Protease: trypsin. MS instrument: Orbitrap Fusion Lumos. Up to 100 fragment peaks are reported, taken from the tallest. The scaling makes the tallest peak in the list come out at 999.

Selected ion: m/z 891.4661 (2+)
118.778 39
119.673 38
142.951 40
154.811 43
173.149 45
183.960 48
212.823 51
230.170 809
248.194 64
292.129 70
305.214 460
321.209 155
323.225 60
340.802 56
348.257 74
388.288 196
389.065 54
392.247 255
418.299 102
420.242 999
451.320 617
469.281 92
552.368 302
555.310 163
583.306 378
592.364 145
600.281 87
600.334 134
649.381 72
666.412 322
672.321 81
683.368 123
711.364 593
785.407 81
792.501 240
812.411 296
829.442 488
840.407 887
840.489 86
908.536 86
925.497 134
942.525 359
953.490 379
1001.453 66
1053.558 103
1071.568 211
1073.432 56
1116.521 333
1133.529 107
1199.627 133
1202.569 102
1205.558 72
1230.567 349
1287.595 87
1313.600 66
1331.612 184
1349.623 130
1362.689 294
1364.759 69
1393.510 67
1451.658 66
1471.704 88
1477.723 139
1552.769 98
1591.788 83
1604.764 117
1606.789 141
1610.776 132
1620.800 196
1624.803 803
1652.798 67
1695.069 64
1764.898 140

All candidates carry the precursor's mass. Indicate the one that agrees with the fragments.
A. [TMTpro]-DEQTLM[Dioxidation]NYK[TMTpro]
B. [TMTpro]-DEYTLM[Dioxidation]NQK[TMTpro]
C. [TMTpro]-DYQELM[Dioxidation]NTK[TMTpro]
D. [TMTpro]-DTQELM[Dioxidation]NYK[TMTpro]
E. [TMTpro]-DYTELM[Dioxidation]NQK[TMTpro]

C
Totals of matched b and y ions: 4 for A, 4 for B, 16 for C, 4 for D and 6 for E.

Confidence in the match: 90%
Fragment ions: {"292.129": "int(YQ)", "305.214": "cleaved tag", "392.247": "a1", "420.242": "b1", "451.320": "y1", "552.368": "y2", "555.310": "a2", "583.306": "b2", "649.381": "y3-17", "666.412": "y3", "683.368": "a3", "711.364": "b3", "812.411": "y4-17", "829.442": "y4", "840.407": "b4", "925.497": "y5-17", "942.525": "y5", "953.490": "b5", "1053.558": "y6-18", "1071.568": "y6", "1116.521": "b6", "1199.627": "y7", "1202.569": "a7", "1230.567": "b7", "1313.600": "b8-18", "1331.612": "b8", "1362.689": "y8"}